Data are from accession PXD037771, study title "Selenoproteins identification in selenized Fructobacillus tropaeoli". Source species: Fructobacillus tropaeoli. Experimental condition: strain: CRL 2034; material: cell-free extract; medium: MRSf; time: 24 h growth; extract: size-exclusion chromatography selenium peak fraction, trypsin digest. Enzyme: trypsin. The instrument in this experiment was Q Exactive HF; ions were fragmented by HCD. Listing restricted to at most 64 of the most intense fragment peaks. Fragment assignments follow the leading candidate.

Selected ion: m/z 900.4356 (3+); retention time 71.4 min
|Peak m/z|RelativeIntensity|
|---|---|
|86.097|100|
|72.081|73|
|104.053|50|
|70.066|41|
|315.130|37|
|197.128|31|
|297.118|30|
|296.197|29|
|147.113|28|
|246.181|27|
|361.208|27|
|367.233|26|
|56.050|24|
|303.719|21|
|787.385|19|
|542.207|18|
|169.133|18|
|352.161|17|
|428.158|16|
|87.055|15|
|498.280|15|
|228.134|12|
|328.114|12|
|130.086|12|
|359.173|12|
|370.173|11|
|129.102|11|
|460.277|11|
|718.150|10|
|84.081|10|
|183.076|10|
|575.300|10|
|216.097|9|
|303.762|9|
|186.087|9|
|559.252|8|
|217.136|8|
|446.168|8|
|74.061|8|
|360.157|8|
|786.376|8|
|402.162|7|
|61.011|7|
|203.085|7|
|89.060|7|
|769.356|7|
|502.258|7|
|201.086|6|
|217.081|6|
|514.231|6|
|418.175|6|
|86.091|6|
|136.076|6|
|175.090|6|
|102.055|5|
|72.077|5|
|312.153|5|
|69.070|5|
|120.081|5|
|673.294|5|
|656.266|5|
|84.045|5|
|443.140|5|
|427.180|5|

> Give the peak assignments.
Imm-P = 70.066, Imm-V = 72.081, y1^2 = 74.061, Imm-E-18 = 84.045, Imm-K-17 = 84.081, Imm-L/I = 86.097, Imm-N = 87.055, a1 = 102.055, Imm-M = 104.053, y1-18 = 129.102, y1-17 = 130.086, y1 = 147.113, int. PV-28 = 169.133, int. AM-28 = 175.090, b2-18 = 183.076, int. AN = 186.087, int. PV = 197.128, b2 = 201.086, int. AM = 203.085, int. TN = 216.097, int. DT = 217.081, int. LN = 228.134, y2 = 246.181, int. PVV = 296.197, b3-18 = 297.118, b3 = 315.130, int. DPD = 328.114, int. NML = 359.173, int. MID = 360.157, y3 = 361.208, int. PVVA = 367.233, int. DTNA = 402.162, a4 = 418.175, int. PDDV = 427.180, b4-18 = 428.158, int. DPDD = 443.140, b4 = 446.168, y4 = 460.277, int. PDDVD = 542.207, b5 = 559.252, y5 = 575.300, b6-17 = 656.266, b6 = 673.294, b7-17 = 769.356, b7 = 786.376, y7 = 787.385

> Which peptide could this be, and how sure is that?
EANMLNIPVVAMIDTNADPDDVDVK
Conf.: 99%

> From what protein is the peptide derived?
Small ribosomal subunit protein uS2 (rpsB, A0A3F3H1K1), residues 175 to 199.

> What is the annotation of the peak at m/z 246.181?
That's y2 at m/z 246.181, in other words the last 2 residues (VK), charge 1+.

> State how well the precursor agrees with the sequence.
Computed m/z 900.4349, giving +0.7 ppm error.

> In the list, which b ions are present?
b2, b3, b4, b5, b6 and b7.